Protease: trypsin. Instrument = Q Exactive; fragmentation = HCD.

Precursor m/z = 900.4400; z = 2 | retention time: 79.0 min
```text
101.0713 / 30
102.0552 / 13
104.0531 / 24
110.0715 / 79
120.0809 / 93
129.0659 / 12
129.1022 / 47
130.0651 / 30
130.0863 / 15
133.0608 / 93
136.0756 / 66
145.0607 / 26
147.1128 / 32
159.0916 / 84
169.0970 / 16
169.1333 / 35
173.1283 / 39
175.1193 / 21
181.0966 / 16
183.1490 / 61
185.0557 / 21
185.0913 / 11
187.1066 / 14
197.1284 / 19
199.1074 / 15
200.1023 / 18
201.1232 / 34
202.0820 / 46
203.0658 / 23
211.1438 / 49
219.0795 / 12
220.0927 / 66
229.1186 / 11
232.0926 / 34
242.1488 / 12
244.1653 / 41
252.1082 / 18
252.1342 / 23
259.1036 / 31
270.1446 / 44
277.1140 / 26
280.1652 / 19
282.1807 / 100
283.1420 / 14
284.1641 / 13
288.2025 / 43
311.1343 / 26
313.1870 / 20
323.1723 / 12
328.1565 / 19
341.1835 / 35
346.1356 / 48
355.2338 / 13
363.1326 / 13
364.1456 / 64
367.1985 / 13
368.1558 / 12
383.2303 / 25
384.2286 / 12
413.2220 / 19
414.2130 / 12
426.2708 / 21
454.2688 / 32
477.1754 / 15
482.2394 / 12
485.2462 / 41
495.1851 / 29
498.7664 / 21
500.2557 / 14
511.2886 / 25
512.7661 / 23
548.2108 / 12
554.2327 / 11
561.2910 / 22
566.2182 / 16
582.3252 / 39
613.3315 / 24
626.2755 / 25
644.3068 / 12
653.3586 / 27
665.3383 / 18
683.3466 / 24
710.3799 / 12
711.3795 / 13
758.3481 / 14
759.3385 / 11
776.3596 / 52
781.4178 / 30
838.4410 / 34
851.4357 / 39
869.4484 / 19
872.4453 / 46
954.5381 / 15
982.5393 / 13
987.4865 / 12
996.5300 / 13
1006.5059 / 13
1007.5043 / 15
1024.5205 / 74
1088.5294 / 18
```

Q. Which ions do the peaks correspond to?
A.
- y1 +N, 133.0608
- y2 +S, 220.0927
- y3 +G, 277.1140
- y4 +S, 364.1456
- y5 +M, 495.1851
- y6 +A, 566.2182
- y8 +PI, 776.3596
- b2 +AP, 169.0970
- b3 +T, 270.1446
- b4 +A, 341.1835
- b5 +I, 454.2688
- b6 +Q, 582.3252
- b7 +A, 653.3586
- b8 +Q, 781.4178
- b9 +G, 838.4410
- b10 +W, 1024.5205
- y2-18, 202.0820
- y2-17, 203.0658
- y3-18, 259.1036
- y4-18, 346.1356
- y5-18, 477.1754
- y6-18, 548.2108
- y8-18, 758.3481
- y8-17, 759.3385
- b3-18, 252.1342
- b4-18, 323.1723
- b10-18, 1006.5059
- a3, 242.1488
- a4, 313.1870
- a5, 426.2708
- a10, 996.5300
- internal-SGS, 232.0926
- internal-PIA, 282.1807
- internal-MSGS, 363.1326
- internal-PTAI, 383.2303
- internal-PIAM, 413.2220
- internal-PIAMS, 500.2557
- internal-PTAIQ, 511.2886
- Imm-Q, 101.0713
- Imm-M, 104.0531
- Imm-W, 159.0916
- b10-18 isotope, 1007.5043

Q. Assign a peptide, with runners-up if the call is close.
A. APTAIQAQGWPIAMSGSN
P(correct): 0.99